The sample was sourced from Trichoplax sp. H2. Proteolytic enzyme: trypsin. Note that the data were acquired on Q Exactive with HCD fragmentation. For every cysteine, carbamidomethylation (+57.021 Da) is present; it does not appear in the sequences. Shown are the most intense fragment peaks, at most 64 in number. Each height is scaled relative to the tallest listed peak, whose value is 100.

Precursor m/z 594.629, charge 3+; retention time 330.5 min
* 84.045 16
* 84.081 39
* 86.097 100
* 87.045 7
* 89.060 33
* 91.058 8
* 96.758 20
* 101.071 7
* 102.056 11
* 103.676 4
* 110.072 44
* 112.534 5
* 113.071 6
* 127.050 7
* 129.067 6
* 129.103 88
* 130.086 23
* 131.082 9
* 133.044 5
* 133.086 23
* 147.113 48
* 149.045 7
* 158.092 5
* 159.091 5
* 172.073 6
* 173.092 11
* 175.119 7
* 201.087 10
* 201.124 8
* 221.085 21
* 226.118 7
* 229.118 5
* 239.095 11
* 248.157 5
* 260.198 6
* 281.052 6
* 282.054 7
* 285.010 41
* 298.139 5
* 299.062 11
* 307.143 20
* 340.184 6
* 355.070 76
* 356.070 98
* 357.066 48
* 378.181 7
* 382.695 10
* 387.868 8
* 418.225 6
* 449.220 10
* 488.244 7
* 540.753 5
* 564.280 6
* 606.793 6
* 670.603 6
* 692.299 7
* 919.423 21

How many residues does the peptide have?
Length: 18 residues.

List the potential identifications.
GNKAAQHGVGAVNEAACK
Posterior probability: 0.99
Other possibilities: n/a

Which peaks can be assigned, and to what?
ion	m/z
imm. E-H2O	84.045
imm. K-NH3	84.081
imm. Q	101.071
imm. E	102.056
imm. H	110.072
y1-H2O	129.103
y1-NH3	130.086
imm. C(cam)	133.044
y1	147.113
b2	172.073
y2	307.143
y3	378.181
b8^2	382.695
y4	449.220
y12^2	606.793
y6	692.299
y9	919.423